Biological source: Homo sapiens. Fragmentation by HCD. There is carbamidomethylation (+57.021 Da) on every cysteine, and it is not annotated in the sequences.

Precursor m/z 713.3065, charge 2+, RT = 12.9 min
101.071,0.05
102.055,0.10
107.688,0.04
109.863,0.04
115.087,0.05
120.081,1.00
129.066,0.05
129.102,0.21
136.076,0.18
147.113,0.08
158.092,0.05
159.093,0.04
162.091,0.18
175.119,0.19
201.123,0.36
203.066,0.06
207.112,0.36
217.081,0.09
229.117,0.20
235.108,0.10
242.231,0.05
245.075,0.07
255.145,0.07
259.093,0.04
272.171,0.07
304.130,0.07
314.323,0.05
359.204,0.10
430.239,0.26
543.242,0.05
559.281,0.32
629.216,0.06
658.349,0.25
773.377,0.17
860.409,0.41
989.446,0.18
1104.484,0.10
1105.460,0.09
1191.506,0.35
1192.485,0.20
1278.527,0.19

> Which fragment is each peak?
Imm-E at 102.055 | Imm-F at 120.081 | y1-NH3 at 158.092 | y1 at 175.119 | int(VE-CO) at 201.123 | int(SD) at 203.066 | a2 at 207.112 | int(ES) at 217.081 | int(VE) at 229.117 | b2 at 235.108 | int(DE) at 245.075 | y2-NH3 at 255.145 | y2 at 272.171 | b3-H2O at 304.130 | y3 at 359.204 | y4 at 430.239 | y5 at 559.281 | y6 at 658.349 | y7 at 773.377 | y8 at 860.409 | y9 at 989.446 | y10 at 1104.484 | y11 at 1191.506 | y12 at 1278.527

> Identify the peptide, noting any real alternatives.
FSSDESDVEASPR [99%]

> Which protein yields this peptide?
Inner nuclear membrane protein Man1 (LEMD3, Q9Y2U8), residues 139 to 151.

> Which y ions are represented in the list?
y1, y2, y3, y4, y5, y6, y7, y8, y9, y10, y11 and y12.

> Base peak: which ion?
m/z: 120.081 | Ion: Imm-F | Description: the immonium ion of phenylalanine

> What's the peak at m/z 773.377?
mz=773.377; ion=y7; description=the last 7 residues (DVEASPR), charge 1+